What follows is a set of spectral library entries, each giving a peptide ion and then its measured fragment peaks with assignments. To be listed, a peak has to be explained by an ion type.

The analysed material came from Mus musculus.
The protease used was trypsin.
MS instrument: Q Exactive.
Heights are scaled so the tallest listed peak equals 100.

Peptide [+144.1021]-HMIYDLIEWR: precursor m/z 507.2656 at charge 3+
831.438:24.5 y6
814.415:20.9 y6-NH3
804.384:45.2 b5
716.409:24.8 y5
603.325:44.8 y4
526.293:34.4 b3
490.241:50.6 y3
472.230:10.5 y3-H2O
413.209:49.1 b2
361.198:64.6 y2
344.171:14.1 y2-NH3
282.168:24.8 b1
175.119:37.5 y1
159.092:100.0 imm. W
158.092:16.5 y1-NH3
145.108:30.1 whole tag
136.076:89.1 imm. Y
110.071:10.9 imm. H
104.053:9.6 imm. M
Confidence: 99%

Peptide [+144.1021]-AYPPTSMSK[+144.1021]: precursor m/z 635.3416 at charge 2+
1054.536:6.2 y8
891.473:62.2 y7
873.462:5.6 y7-H2O
794.420:48.1 y6
776.410:5.9 y6-H2O
697.368:17.0 y5
679.356:3.1 y5-H2O
601.264:3.2 PPTSMS internal
596.319:23.9 y4
578.309:2.5 y4-H2O
514.233:3.2 PPTSM internal
509.287:11.0 y3
446.239:26.1 y7++
397.713:10.3 y6++
383.192:4.0 PPTS internal
379.209:11.6 b2
378.247:100.0 y2
360.236:7.5 y2-H2O
351.215:7.8 a2
296.160:2.8 PPT internal
291.215:49.3 y1
286.139:2.4 PTS internal
268.129:2.9 PTS-H2O internal
216.146:31.0 b1
199.108:2.9 PT internal
188.150:15.7 a1
171.113:2.7 PT-CO internal
145.108:29.0 whole tag
136.076:6.7 imm. Y
Confidence: 99%

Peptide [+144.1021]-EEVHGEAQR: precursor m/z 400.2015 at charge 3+
697.338:4.7 y6
560.279:54.8 y5
543.250:3.2 y5-NH3
542.270:2.6 y5-H2O
503.260:13.6 y4
502.263:33.1 b3
485.247:2.5 y4-H2O
474.268:13.2 a3
413.196:5.1 b6++
403.194:56.9 b2
375.198:9.4 a2
374.214:21.1 y3
357.188:5.2 y3-NH3
349.173:8.9 y6++
348.675:6.0 b5++
320.164:11.4 b4++
303.178:3.9 y2
286.151:8.0 y2-NH3
274.152:14.8 b1
258.108:3.4 GEA internal
246.157:7.3 a1
237.135:1.4 VH internal
200.103:6.7 AQ internal
195.088:2.3 HG internal
187.071:7.4 GE internal
175.119:26.1 y1
159.077:3.7 GE-CO internal
158.092:6.7 y1-NH3
157.108:1.7 y1-H2O
145.108:5.4 whole tag
112.087:2.6 imm. R-NH3
110.071:100.0 imm. H
102.055:1.9 imm. E
101.071:2.5 imm. Q
Confidence: 99%

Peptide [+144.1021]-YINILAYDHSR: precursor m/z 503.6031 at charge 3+
861.420:9.0 y7
748.337:44.4 y6
731.313:4.5 y6-NH3
730.328:4.0 y6-H2O
677.300:23.6 y5
648.384:37.3 b4
620.389:13.9 a4
535.300:100.0 b3
514.236:16.2 y4
507.305:9.8 a3
421.257:15.5 b2
399.209:50.6 y3
382.183:6.8 y3-NH3
339.154:3.9 y5++
308.172:14.0 b1
262.151:7.5 y2
200.109:3.9 y3++
175.119:25.3 y1
158.092:4.3 y1-NH3
145.108:25.8 whole tag
136.076:22.6 imm. Y
110.071:14.5 imm. H
Confidence: 99%

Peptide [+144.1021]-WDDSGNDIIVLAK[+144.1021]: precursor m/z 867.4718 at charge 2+
1160.533:18.8 b9
1047.452:42.5 b8
934.367:100.0 b7
916.350:7.8 b7-H2O
819.339:14.8 b6
800.574:6.7 y6
705.299:6.9 b5
687.489:19.5 y5
648.278:11.4 b4
574.403:29.4 y4
561.242:53.3 b3
475.336:50.6 y3
446.215:21.1 b2
374.131:8.8 DSGN internal
362.252:64.6 y2
331.189:17.6 b1
291.215:77.4 y1
159.092:12.6 imm. W
145.108:52.4 whole tag
Confidence: 99%